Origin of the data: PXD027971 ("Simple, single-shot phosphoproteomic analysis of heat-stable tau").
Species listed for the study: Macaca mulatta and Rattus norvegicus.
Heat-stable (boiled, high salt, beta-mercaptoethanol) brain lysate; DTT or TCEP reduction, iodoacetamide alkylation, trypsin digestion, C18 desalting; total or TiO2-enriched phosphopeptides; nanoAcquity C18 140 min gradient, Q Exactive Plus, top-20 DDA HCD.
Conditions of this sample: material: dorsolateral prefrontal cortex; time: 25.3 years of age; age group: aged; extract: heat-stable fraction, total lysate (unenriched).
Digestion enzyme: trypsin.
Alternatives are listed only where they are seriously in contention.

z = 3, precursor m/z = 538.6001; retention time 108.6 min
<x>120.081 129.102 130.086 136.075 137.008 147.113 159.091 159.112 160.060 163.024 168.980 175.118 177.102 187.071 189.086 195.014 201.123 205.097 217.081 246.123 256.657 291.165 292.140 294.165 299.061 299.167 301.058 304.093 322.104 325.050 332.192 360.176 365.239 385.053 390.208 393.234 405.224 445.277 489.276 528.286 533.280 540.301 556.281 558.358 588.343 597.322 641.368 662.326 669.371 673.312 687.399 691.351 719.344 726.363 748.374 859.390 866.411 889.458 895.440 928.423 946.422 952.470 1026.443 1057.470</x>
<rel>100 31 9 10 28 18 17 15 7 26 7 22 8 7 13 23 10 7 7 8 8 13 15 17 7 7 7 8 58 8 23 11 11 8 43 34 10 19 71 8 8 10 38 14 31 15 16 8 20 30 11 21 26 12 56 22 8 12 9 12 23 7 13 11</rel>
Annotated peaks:
120.081,imm(F)
175.118,y1
292.140,b3
360.176,b7(2+)
390.208,y3
405.224,b4
489.276,y4
533.280,b5
588.343,y5
662.326,b6
691.351,y6
719.344,b7
748.374,y7
866.411,b8
895.440,y8
952.470,y9
1026.443,b10
Top candidate: PGHLQEGFGCVVTNR (confidence 0.99)
Monoisotopic mass: 1612.7780 Da
Matched intensity: 38%
Bond coverage: 11 of 14
Observed mass: 1612.778 Da
Residues whose order the peaks leave open: P1-H3, T13-N14